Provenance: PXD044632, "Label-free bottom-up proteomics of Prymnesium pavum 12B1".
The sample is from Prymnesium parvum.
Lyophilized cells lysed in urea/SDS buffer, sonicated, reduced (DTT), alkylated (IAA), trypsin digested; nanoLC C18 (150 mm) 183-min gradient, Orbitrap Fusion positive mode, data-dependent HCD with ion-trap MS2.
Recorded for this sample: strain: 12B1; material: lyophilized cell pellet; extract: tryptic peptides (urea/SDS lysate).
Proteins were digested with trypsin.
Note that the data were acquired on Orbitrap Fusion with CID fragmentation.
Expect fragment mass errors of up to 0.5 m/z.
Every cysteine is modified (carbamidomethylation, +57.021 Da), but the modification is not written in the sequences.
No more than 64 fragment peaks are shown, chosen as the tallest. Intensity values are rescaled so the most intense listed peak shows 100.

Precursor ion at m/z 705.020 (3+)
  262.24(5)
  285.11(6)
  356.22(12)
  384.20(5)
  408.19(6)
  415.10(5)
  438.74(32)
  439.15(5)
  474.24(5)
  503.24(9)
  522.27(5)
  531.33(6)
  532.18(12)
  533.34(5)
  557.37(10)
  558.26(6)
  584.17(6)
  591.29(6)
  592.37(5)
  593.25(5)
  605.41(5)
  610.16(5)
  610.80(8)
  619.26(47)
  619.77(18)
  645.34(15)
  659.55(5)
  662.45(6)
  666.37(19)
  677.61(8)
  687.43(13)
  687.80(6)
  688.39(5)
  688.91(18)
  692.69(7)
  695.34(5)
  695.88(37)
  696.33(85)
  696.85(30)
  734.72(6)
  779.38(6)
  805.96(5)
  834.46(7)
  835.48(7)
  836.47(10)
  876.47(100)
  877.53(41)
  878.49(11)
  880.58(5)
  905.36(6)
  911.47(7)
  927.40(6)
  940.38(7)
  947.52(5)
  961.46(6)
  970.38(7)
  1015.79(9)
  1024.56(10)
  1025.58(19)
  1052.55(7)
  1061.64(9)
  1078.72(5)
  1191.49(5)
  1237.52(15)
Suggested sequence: SSNDKIPYFNAPIYLENK, 0.99
Elemental formula: C97H145N23O30 | Organism: Prymnesium parvum | Order taken from the database: S1-K5, P7-Y8, L15-K18
Fragment matches:
  262.24(5) <?>
  285.11(6) <?>
  356.22(12) <?>
  384.20(5) <?>
  408.19(6) <?>
  415.10(5) <?>
  438.74(32) <y7++>
  439.15(5) <?>
  474.24(5) <y8++>
  503.24(9) <y4+>
  522.27(5) <?>
  531.33(6) <y9++>
  532.18(12) <b5+>
  533.34(5) <b5+ M+1>
  557.37(10) <?>
  558.26(6) <?>
  584.17(6) <?>
  591.29(6) <?>
  592.37(5) <?>
  593.25(5) <?>
  605.41(5) <?>
  610.16(5) <?>
  610.80(8) <?>
  619.26(47) <b11++>
  619.77(18) <?>
  645.34(15) <b6+>
  659.55(5) <?>
  662.45(6) <?>
  666.37(19) <y5+>
  677.61(8) <?>
  687.43(13) <?>
  687.80(6) <?>
  688.39(5) <?>
  688.91(18) <?>
  692.69(7) <?>
  695.34(5) <?>
  695.88(37) <?>
  696.33(85) <?>
  696.85(30) <?>
  734.72(6) <?>
  779.38(6) <y6+>
  805.96(5) <b14++>
  834.46(7) <?>
  835.48(7) <?>
  836.47(10) <?>
  876.47(100) <y7+>
  877.53(41) <y7+ M+1>
  878.49(11) <?>
  880.58(5) <?>
  905.36(6) <b8+>
  911.47(7) <?>
  927.40(6) <?>
  940.38(7) <?>
  947.52(5) <y8+>
  961.46(6) <?>
  970.38(7) <?>
  1015.79(9) <?>
  1024.56(10) <?>
  1025.58(19) <?>
  1052.55(7) <b9+>
  1061.64(9) <y9+>
  1078.72(5) <?>
  1191.49(5) <?>
  1237.52(15) <b11+>